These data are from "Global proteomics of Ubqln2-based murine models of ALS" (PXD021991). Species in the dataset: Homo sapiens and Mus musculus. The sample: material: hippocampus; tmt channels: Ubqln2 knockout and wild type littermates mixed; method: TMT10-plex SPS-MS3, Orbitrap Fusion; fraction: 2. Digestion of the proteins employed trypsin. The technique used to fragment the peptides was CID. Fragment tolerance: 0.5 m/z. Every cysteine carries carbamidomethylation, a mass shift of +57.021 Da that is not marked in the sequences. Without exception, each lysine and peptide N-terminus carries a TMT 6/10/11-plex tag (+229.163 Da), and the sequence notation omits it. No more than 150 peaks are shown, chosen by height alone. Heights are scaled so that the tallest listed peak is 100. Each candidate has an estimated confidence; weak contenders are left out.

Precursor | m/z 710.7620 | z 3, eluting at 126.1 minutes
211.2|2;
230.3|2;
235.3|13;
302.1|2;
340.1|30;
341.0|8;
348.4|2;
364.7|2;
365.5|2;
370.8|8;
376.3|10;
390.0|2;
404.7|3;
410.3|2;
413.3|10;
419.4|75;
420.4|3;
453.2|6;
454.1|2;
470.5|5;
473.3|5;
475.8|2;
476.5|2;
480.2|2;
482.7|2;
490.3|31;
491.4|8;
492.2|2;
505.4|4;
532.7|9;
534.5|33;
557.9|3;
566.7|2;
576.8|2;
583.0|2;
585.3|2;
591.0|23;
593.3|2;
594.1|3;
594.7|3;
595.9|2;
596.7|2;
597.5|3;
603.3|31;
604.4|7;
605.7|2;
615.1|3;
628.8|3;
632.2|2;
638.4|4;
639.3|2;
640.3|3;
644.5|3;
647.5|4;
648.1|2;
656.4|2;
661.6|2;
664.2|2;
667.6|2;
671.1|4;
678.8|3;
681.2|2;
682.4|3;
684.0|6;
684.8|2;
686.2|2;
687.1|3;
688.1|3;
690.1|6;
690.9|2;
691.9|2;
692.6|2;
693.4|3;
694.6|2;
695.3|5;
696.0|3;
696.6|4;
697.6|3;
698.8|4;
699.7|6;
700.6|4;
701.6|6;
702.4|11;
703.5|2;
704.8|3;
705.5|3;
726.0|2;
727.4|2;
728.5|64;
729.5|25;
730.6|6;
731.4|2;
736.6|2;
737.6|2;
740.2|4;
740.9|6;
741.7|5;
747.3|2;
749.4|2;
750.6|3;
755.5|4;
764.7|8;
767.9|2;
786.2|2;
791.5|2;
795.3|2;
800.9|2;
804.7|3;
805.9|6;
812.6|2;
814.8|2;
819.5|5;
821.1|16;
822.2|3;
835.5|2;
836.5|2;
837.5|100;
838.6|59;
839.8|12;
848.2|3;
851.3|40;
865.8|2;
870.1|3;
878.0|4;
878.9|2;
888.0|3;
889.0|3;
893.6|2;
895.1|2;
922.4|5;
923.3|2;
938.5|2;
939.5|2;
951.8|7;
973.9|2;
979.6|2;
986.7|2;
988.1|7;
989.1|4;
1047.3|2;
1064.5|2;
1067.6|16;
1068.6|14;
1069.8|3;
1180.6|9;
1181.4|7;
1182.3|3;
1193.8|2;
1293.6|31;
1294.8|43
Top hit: PSSNIPIELIPHINK 0.99
PTMs: only the fixed ones | Chemical formula: C92[13C]8H166N22[15N]2O26 | Calculated mass: 2129.2614 Da | Share of listed intensity explained: 54% | Residues whose order the peaks leave open: P1-N4, P11-H12
Matched peaks:
y1	376.3
y2	490.3
y3	603.3
y5	837.5
y5^2	419.4
y7^2	532.7
y10^2	702.4
b4	615.1
b5	728.5
b6^2	413.3
b7	938.5
b8	1067.6
b8^2	534.5
b9	1180.6
b9^2	591.0
b10	1293.6
b12^2	764.7
b13^2	821.1
y2 M+1	491.4
y3 M+1	604.4
b5 M+1	729.5
y5 M+1	838.6
b9 M+1	1181.4